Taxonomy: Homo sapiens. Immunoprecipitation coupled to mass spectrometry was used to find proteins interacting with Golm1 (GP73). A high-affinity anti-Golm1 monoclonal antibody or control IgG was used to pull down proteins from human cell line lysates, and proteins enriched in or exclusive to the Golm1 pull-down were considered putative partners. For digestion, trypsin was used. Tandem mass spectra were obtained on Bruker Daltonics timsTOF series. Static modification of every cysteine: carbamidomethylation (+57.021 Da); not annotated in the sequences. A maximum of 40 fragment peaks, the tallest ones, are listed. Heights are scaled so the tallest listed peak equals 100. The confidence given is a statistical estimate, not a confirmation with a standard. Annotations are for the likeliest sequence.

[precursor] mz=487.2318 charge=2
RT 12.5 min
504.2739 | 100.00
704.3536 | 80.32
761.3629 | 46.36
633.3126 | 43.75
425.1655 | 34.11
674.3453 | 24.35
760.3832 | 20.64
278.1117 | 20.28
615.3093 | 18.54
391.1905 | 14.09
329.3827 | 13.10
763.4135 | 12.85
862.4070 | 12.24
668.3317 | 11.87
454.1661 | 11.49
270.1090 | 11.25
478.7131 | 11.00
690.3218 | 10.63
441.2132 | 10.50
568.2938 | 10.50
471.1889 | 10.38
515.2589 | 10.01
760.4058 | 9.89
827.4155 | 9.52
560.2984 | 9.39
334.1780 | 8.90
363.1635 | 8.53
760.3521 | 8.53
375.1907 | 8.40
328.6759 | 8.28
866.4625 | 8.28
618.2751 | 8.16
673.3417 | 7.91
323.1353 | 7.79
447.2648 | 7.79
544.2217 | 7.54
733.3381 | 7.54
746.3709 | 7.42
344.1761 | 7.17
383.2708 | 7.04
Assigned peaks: 504.2739 -> y4, 704.3536 -> y6, 633.3126 -> y5, 615.3093 -> y5-H2O, 391.1905 -> y3, 270.1090 -> b2, 478.7131 -> precursor-NH3²⁺, 323.1353 -> b3-H2O
Candidate: [+26.0157]-ENAELESR - 80%
Measured neutral mass: 972.449 Da